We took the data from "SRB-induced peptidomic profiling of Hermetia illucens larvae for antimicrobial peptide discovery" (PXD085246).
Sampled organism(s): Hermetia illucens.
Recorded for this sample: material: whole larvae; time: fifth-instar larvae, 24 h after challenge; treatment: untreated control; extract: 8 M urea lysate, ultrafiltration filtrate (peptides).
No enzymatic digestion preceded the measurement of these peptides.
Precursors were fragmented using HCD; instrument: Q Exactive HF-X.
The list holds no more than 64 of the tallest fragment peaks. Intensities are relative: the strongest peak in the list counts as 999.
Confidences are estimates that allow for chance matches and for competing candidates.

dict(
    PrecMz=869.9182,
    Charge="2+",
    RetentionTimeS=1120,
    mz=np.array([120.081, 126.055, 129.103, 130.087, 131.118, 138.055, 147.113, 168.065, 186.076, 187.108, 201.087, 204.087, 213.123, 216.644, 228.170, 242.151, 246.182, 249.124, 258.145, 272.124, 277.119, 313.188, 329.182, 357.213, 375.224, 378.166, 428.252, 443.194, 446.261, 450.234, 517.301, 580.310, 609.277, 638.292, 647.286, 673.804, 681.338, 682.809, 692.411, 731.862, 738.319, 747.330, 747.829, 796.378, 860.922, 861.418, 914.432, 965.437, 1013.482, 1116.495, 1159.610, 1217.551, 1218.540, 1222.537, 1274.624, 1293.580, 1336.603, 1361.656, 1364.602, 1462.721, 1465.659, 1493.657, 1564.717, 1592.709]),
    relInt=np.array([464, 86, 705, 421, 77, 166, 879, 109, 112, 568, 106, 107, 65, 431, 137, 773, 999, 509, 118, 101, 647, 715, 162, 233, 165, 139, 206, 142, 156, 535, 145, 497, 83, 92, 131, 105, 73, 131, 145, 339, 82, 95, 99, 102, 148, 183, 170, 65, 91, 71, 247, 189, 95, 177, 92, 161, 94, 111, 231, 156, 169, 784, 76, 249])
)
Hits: {"FETSDGTARQEAAEVK": 0.99}
Mods: none; Elemental formula: C72H115N21O29; Theoretical neutral mass: 1737.8170 Da; Intensity explained: 68%; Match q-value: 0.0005; Protein match: Uncharacterized protein (HERILL_LOCUS6153, A0A7R8ULQ6); Organism: Hermetia illucens; Neutral mass: 1737.822 Da
Assigned peaks: 147.113: y1; 246.182: y2; 375.224: y3; 446.261: y4; 517.301: y5; 1159.610: y11; 580.310: y11^2+; 1274.624: y12; 1361.656: y13; 681.338: y13^2+; 1462.721: y14; 731.862: y14^2+; 796.378: y15^2+; 277.119: b2; 378.166: b3; 965.437: b9; 1222.537: b11; 1293.580: b12; 647.286: b12^2+; 1364.602: b13; 682.809: b13^2+; 1493.657: b14; 747.330: b14^2+; 1592.709: b15; 129.103: y1-H2O; 130.087: y1-NH3; 228.170: y2-H2O; 357.213: y3-H2O; 428.252: y4-H2O; 638.292: b12-H2O^2+; 673.804: b13-H2O^2+; 738.319: b14-H2O^2+; 249.124: a2; 1465.659: a14; 1564.717: a15; 860.922: precursor-H2O^2+; 861.418: precursor-NH3^2+; 201.087: int. EA; 272.124: int. EAA; 120.081: imm. F; 747.829: b14^2+ isotope